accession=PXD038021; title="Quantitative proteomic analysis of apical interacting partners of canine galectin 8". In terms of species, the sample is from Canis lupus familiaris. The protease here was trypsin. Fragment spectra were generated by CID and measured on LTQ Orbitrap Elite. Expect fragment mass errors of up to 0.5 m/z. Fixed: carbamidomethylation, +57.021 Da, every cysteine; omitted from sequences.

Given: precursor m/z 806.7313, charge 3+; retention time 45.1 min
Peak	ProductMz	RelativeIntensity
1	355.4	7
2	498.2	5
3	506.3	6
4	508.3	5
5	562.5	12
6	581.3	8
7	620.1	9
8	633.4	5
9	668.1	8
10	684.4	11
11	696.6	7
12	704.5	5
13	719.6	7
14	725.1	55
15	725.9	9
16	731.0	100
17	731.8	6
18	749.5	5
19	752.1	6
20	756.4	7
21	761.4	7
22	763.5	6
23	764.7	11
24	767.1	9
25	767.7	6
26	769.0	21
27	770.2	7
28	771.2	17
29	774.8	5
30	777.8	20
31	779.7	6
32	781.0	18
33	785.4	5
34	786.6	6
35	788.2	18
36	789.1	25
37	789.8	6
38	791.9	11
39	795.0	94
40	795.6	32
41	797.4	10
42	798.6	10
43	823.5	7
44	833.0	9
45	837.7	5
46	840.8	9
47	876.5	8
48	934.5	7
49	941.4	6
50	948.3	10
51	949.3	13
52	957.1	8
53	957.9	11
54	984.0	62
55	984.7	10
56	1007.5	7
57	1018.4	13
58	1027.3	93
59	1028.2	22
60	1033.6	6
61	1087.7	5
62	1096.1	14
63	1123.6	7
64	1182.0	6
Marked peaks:
508.3 y4
562.5 y9^2+
620.1 y10^2+
684.4 y11^2+
731.0 y19^3+
791.9 y13^2+
840.8 y14^2+
948.3 y16^2+
984.0 y17^2+
1027.3 y18^2+
1033.6 b10-H2O
1123.6 y9
Top hit: LDHSATIVTIEDEDENKFVSR (prob. 0.99)
Molecular formula: C103H164N28O39
Error: +0.4 ppm
Matched intensity: 34%
Bond coverage: 10 of 20
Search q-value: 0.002
Stretches of unproven order: L1-D2, T6-I7, T9-I10, E13-K17, F18-R21